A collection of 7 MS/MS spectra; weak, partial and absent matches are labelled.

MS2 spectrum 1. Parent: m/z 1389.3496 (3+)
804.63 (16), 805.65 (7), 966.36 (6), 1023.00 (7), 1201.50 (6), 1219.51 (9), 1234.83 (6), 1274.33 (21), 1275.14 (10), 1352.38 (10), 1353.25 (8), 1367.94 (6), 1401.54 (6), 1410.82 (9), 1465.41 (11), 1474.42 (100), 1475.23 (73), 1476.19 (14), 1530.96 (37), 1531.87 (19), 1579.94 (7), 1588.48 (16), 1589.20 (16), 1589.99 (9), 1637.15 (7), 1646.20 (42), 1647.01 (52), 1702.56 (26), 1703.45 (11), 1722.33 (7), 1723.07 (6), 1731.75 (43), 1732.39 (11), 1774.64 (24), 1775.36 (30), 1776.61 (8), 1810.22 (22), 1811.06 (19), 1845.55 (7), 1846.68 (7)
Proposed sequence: AFEEAASGIDDIPFGVTSEADLFKEYEVESDGIVLFKK
Probability: 0.90
Formula: C190H285N41O64
Bonds covered: 13 of 37
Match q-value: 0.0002
Precursor neutral mass: 4165.027 Da
Fragment assignments: 804.63 (y7); 805.65 (y7 iso1); 966.36 (y16++); 1201.50 (b12-H2O); 1219.51 (b12); 1234.83 (y11); 1274.33 (y22++); 1352.38 (y24++); 1465.41 (y26-H2O++); 1474.42 (y26++); 1530.96 (y27++); 1588.48 (y28++); 1646.20 (y29++); 1702.56 (y30++); 1774.64 (y32++); 1810.22 (y33++); 1845.55 (y34++)

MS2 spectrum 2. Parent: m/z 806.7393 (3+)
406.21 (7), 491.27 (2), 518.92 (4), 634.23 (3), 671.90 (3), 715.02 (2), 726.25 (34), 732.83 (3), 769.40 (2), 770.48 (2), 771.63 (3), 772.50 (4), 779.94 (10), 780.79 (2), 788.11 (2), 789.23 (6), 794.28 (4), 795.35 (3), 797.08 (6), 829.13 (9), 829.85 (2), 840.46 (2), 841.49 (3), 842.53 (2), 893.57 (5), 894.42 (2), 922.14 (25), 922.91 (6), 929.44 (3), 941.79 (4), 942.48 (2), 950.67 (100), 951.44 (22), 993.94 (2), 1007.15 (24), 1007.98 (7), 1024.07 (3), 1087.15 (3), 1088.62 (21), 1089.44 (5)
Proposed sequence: LEYLGGENNGIAVISMERPEAR
Probability: 0.90
Formula: C103H168N30O35S
Bonds covered: 8 of 21
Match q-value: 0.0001
Precursor neutral mass: 2417.196 Da
Fragment assignments: 406.21 (b3); 715.02 (y13++); 726.25 (y20+++); 829.13 (y15++); 893.57 (y16++); 922.14 (y17++); 950.67 (y18++); 1007.15 (y19++); 1087.15 (b20++); 1088.62 (y9 or y20++)

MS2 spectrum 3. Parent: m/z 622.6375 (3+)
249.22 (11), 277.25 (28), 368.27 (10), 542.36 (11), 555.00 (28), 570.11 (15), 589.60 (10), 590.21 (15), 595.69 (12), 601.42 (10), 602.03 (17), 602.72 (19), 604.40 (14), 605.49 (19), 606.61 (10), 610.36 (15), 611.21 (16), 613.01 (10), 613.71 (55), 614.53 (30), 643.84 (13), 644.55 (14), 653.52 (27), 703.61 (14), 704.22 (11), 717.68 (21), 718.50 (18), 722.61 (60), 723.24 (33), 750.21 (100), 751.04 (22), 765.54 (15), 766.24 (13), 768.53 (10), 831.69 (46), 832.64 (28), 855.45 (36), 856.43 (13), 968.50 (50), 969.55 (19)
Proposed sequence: GM(+15.99)YPDPARPDIDLRPH
Probability: 0.90
Formula: C81H124N24O25S
Bonds covered: 4 of 15
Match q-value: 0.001
Precursor neutral mass: 1864.891 Da
Fragment assignments: 368.27 (b3); 595.69 (y10++); 643.84 (y11++); 750.21 (y13++ or y6); 831.69 (y14++)

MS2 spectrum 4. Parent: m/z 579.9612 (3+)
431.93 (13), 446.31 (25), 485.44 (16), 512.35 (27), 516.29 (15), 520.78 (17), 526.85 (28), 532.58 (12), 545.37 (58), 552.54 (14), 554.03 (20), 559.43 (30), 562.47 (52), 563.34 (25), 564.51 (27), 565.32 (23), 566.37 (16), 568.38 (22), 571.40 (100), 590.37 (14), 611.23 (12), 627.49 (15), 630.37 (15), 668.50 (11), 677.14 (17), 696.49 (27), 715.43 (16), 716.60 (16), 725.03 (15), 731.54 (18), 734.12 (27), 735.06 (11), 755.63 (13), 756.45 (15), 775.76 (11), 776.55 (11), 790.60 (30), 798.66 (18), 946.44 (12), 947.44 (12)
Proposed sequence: AAEGGPKPPAFTEYFR
Probability: 0.60
Also possible: other (0.40)
Precursor neutral mass: 1736.862 Da
Fragment assignments: 431.93 (y6++); 485.44 (y3); 512.35 (b11++); 562.47 (b12++); 564.51 (y9++); 611.23 (b7); 627.49 (b13++); 677.14 (y11++); 715.43 (y5); 734.12 (y13++); 798.66 (y14++)

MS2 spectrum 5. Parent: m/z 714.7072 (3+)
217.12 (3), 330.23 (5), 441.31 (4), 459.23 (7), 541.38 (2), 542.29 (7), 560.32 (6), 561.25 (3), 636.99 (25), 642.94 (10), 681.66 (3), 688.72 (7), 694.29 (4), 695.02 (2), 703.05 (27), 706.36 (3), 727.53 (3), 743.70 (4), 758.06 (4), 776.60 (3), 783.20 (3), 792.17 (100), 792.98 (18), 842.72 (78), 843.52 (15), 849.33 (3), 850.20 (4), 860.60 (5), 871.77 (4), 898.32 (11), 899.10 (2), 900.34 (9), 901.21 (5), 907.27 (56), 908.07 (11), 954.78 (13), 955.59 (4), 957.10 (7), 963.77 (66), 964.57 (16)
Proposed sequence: TDLETPGLLSQFIADLHSGK
Probability: 0.90
Formula: C95H152N24O32
Bonds covered: 6 of 19
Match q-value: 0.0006
Precursor neutral mass: 2141.100 Da
Fragment assignments: 217.12 (b2); 330.23 (b3); 441.31 (b4-H2O); 459.23 (b4); 541.38 (y5); 542.29 (b5-H2O); 560.32 (b5); 561.25 (b5 iso1); 636.99 (y18-H2O+++); 642.94 (y18+++ or b12-H2O++); 727.53 (y7); 792.17 (y15++); 842.72 (y16++); 898.32 (y17-H2O++ or y17-NH3++); 907.27 (y17++); 954.78 (y18-H2O++); 963.77 (y18++)

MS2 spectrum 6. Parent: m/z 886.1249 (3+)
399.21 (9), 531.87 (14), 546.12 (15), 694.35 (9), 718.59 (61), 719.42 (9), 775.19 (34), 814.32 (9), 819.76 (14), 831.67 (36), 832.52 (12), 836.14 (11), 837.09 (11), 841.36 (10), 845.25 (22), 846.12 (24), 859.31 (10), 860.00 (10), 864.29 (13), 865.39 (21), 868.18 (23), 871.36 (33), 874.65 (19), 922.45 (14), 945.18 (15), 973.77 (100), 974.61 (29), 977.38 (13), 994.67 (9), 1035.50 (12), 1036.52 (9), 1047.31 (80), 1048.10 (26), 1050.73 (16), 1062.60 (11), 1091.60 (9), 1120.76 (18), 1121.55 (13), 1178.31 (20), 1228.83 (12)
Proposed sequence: EATDFFGNLLLPYIPDM(+15.99)LKFPAK
Probability: 0.90
Formula: C127H190N26O34S
Bonds covered: 10 of 22
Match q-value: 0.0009
Precursor neutral mass: 2655.353 Da
Fragment assignments: 399.21 (b4-H2O); 531.87 (y9++); 718.59 (y12++); 775.19 (y13++); 819.76 (y21+++); 831.67 (y14++); 864.29 (b8-H2O); 865.39 (b8-NH3); 945.18 (y16++); 973.77 (y17++); 977.38 (b17++ or b9-H2O); 1047.31 (y18++); 1062.60 (y9); 1091.60 (b10-NH3); 1120.76 (y19++); 1178.31 (y20++); 1228.83 (y21++)

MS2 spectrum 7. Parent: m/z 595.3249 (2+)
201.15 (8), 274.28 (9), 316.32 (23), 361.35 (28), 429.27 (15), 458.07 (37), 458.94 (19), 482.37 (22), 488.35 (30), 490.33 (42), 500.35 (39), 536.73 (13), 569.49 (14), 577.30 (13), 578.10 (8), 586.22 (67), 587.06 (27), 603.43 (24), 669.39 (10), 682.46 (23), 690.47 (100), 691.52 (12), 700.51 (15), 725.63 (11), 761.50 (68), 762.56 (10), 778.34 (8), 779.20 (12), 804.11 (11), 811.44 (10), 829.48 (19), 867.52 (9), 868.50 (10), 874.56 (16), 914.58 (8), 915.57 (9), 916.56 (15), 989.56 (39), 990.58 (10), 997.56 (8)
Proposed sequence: SLDLASLESVR
Probability: 0.99
Formula: C50H88N14O19
Bonds covered: 8 of 10
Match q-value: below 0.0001
Precursor neutral mass: 1188.635 Da
Fragment assignments: 201.15 (b2); 274.28 (y2); 316.32 (b3); 361.35 (y3); 429.27 (b4); 482.37 (b5-H2O); 490.33 (y4); 500.35 (b5); 586.22 (prec-H2O++); 603.43 (y5); 682.46 (b7-H2O); 690.47 (y6); 691.52 (y6 iso1); 700.51 (b7); 761.50 (y7); 762.56 (y7 iso1); 811.44 (b8-H2O); 829.48 (b8); 874.56 (y8); 916.56 (b9); 989.56 (y9); 990.58 (y9 iso1); 997.56 (b10-H2O)

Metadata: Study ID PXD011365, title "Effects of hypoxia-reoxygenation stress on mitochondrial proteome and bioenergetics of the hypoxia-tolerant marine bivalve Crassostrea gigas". Taxonomy: Magallana gigas. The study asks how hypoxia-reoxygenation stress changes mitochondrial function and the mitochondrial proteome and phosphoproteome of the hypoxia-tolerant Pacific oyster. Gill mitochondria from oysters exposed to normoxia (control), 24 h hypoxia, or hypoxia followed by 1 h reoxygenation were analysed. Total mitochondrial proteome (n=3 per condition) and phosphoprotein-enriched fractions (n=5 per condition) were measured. Digestion of the proteins employed trypsin. Fragment tolerance: 0.5 m/z.